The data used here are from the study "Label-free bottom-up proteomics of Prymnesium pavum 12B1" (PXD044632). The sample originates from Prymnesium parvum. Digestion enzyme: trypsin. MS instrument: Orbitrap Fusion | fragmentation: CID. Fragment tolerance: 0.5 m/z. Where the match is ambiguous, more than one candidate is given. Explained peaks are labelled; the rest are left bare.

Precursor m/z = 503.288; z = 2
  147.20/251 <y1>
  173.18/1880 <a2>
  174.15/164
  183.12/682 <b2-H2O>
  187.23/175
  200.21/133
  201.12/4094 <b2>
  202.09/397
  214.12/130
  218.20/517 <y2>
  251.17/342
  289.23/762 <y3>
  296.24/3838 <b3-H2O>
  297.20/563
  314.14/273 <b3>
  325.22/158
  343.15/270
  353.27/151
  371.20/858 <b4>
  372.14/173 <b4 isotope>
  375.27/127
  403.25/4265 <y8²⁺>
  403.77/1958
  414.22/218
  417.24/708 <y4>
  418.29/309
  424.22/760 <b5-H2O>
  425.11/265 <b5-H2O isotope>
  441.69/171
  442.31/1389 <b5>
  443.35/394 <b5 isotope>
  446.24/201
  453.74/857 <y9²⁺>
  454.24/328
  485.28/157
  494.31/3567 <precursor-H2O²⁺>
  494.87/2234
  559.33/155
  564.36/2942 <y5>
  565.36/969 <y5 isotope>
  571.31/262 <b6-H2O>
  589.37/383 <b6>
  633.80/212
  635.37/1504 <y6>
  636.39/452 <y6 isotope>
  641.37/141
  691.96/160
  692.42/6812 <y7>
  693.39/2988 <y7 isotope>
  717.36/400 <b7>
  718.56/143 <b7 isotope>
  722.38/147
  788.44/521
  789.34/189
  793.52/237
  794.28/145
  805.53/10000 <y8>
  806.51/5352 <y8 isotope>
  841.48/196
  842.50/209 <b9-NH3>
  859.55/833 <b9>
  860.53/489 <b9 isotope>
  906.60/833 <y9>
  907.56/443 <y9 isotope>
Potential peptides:
- VTLGAFQAAK: 0.99
PTMs: none | Calculated mass: 1004.5655 Da | Explained intensity: 85% | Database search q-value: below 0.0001 | Protein: ABC transporter domain-containing protein (AB1Y20_005507, A0AB34J6F6) | Protein positions: 301-310 | Species: Prymnesium parvum